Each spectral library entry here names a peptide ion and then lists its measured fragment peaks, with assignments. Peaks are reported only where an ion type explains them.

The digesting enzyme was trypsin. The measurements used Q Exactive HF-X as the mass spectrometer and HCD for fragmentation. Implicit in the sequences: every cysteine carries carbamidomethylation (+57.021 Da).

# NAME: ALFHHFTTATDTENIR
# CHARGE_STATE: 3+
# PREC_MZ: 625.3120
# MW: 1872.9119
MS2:
Mz 145.097 Int 170 "internal TA-CO"
Mz 157.133 Int 718 "a2"
Mz 173.092 Int 154 "internal TA"
Mz 175.119 Int 434 "y1"
Mz 185.128 Int 262 "b2"
Mz 203.102 Int 150 "internal TT"
Mz 217.081 Int 186 "internal TD"
Mz 231.097 Int 178 "internal TE"
Mz 233.165 Int 163 "internal LF-CO"
Mz 261.159 Int 157 "internal LF"
Mz 285.134 Int 328 "internal FH"
Mz 402.247 Int 254 "y3"
Mz 422.194 Int 223 "internal FHH"
Mz 460.230 Int 273 "y8++"
Mz 469.240 Int 504 "b8-H2O++"
Mz 531.285 Int 306 "y4"
Mz 578.319 Int 149 "a5"
Mz 606.315 Int 286 "b5"
Mz 632.336 Int 1000 "y5"
Mz 747.359 Int 747 "y6"
Mz 753.381 Int 278 "b6"
Mz 848.414 Int 892 "y7"
Mz 919.445 Int 440 "y8"
Mz 1020.487 Int 239 "y9"
Mz 1121.546 Int 149 "y10"
END
Confidence: 99%

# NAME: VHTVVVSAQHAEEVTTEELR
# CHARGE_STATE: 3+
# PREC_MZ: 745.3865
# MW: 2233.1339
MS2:
Mz 175.119 Int 161 "y1"
Mz 201.123 Int 160 "internal TV"
Mz 209.139 Int 147 "a2"
Mz 237.134 Int 1000 "b2"
Mz 239.113 Int 124 "internal HT"
Mz 288.202 Int 173 "y2"
Mz 320.171 Int 105 "b3-H2O"
Mz 338.181 Int 264 "b3"
Mz 544.266 Int 103 "y9-H2O++"
Mz 647.327 Int 101 "y5"
Mz 657.325 Int 220 "y11++"
Mz 712.355 Int 180 "y12-H2O++"
Mz 739.381 Int 408 "prec-H2O+++"
Mz 748.379 Int 175 "y6"
Mz 800.377 Int 183 "y14++"
Mz 847.443 Int 142 "y7"
Mz 849.912 Int 180 "y15++"
Mz 899.448 Int 268 "y16++"
Mz 903.483 Int 137 "b9-H2O"
Mz 948.987 Int 244 "y17++"
Mz 976.483 Int 176 "y8"
Mz 990.490 Int 175 "y18-H2O++"
Mz 999.512 Int 629 "y18++"
Mz 1105.538 Int 381 "y9"
Mz 1176.566 Int 430 "y10"
Mz 1313.613 Int 236 "y11"
Mz 1441.681 Int 122 "y12"
Mz 1599.754 Int 96 "y14"
END
Confidence: 99%

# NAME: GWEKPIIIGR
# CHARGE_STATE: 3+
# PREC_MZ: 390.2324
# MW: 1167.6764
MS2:
Mz 84.081 Int 231 "imm(K-NH3)"
Mz 86.097 Int 1000 "imm(L/I)"
Mz 159.091 Int 124 "imm(W)"
Mz 175.118 Int 256 "y1"
Mz 183.149 Int 119 "internal PI-CO"
Mz 211.144 Int 66 "internal PI"
Mz 216.112 Int 256 "a2"
Mz 232.140 Int 182 "y2"
Mz 244.108 Int 169 "b2"
Mz 334.726 Int 175 "y6++"
Mz 345.223 Int 476 "y3"
Mz 458.308 Int 190 "y4"
Mz 668.447 Int 233 "y6"
Mz 711.379 Int 72 "b6"
END
Confidence: 99%

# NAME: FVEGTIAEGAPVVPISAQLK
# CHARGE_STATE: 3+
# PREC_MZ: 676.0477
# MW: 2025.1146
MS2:
Mz 147.112 Int 113 "y1"
Mz 169.133 Int 257 "internal PV-CO"
Mz 183.149 Int 175 "internal PI-CO"
Mz 197.128 Int 345 "internal PV"
Mz 201.123 Int 62 "internal IS"
Mz 211.144 Int 81 "internal PI"
Mz 219.149 Int 143 "a2"
Mz 247.143 Int 80 "b2"
Mz 260.197 Int 63 "y2"
Mz 287.135 Int 54 "internal SAQ"
Mz 296.196 Int 95 "internal PVV"
Mz 378.733 Int 226 "y7++"
Mz 497.269 Int 103 "internal PISAQ"
Mz 546.325 Int 245 "y5"
Mz 610.352 Int 79 "internal PISAQL"
Mz 629.331 Int 77 "b6-H2O"
Mz 659.404 Int 95 "y6"
Mz 718.375 Int 60 "b7"
Mz 756.460 Int 1000 "y7"
Mz 855.536 Int 176 "y8"
Mz 886.425 Int 63 "b9-H2O"
Mz 904.443 Int 85 "b9"
Mz 975.470 Int 119 "b10"
Mz 1051.652 Int 198 "y10"
END
Confidence: 99%